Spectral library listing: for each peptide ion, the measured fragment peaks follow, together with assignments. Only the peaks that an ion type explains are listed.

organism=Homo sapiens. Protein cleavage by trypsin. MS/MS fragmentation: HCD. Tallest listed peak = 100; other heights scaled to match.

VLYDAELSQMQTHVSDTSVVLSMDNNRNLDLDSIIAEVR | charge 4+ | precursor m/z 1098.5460
BEGIN PEAKS
(136.076,41) imm. Y
(185.165,100) a2
(213.160,72) b2
(274.188,23) y2
(279.098,19) internal YD
(350.135,17) internal YDA
(392.182,18) internal LYD
(479.178,16) internal YDAE
(491.250,16) b4
(587.353,20) y5
(691.330,24) b6
(787.469,48) y7
(871.465,41) y15^2
(928.982,16) y16^2
(994.500,20) y17^2
(1015.580,44) y9
(1038.015,62) y18^2
(1094.557,53) y19^2
(1124.892,17) y30^3
(1144.091,61) y20^2
(1193.627,17) y21^2
(1196.590,69) y32^3
(1234.284,41) y33^3
(1237.145,15) y22^2
(1277.298,33) y34^3
(1287.670,33) y23^2
(1300.978,29) y35^3
(1339.323,37) y36^3
(1388.689,78) y25^2
(1393.682,59) y37^3
(1438.230,26) y26^2
(1506.760,19) y27^2
(1557.285,17) y28^2
END PEAKS
Probability correct: 99%

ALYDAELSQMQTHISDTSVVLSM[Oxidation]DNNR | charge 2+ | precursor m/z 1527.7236
BEGIN PEAKS
(175.120,18) y1
(289.163,7) y2
(403.206,55) y3
(518.234,13) y4
(663.301,23) b6
(665.268,8) y5
(688.304,18) y6-CH4SO
(752.302,34) y6
(776.386,16) b7
(801.389,16) b14^2
(863.419,7) b8
(865.387,33) y7
(900.458,15) y8-CH4SO
(964.456,27) y8
(991.477,8) b9
(1122.520,10) b10
(1140.028,10) y20^2
(1150.558,10) y10
(1187.607,14) y11-CH4SO
(1196.570,9) y21^2
(1251.604,29) y11
(1264.611,8) y23-CH4SO^2
(1296.612,17) y23^2
(1366.631,8) y12
(1389.668,23) y13-CH4SO
(1453.666,41) y13
(1488.687,20) b13
(1495.721,100) parent-CH4SO^2
(1502.751,7) y14-CH4SO
(1518.717,19) parent-H2O^2
(1519.212,45) parent-NH3^2
(1566.749,15) y14
(1601.770,26) b14
(1639.812,10) y15-CH4SO
(1703.811,16) y15
(1803.832,12) b16
(1804.845,20) y16
END PEAKS
Probability correct: 99%

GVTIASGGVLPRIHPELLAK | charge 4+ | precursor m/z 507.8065
BEGIN PEAKS
(110.072,15) imm. H
(129.103,99) a2
(130.087,13) y1-NH3
(131.082,12) internal AS-CO
(147.113,24) y1
(157.097,30) b2
(157.134,37) internal IA-CO
(159.077,14) internal AS
(185.129,31) internal IA
(187.145,100) internal TI-CO
(214.118,10) internal GGV
(215.140,29) internal TI
(240.135,13) b3-H2O
(258.146,11) b3
(331.234,10) y3
(335.711,9) y6^2
(529.650,15) y15^3
(587.359,26) y10^2
(643.903,21) y11^2
(670.410,13) y6
(721.935,13) y13^2
(750.458,48) y14^2
(793.970,33) y15^2
(829.496,43) y16^2
(829.993,53) y16^2 13C
END PEAKS
Probability correct: 99%

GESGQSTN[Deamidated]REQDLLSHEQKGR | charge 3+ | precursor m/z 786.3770
BEGIN PEAKS
(110.071,18) imm. H
(159.076,47) a2
(187.070,60) b2
(273.119,13) internal SGQ
(354.138,15) internal SHE
(377.698,19) y6^2
(421.215,24) y7^2
(534.299,54) y9^2
(617.332,19) y5
(754.393,19) y6
(780.360,63) parent-H2O^3
(798.417,15) y13^2
(841.421,100) y7
(855.923,16) y14^2
(949.967,95) y16^2
(954.505,22) y8
(1013.991,18) y17^2
(1086.010,48) y19^2
(1290.514,18) b12
END PEAKS
Probability correct: 85%
Alternatives: GESGQSTNREQ[Deamidated]DLLSHEQKGR, 10%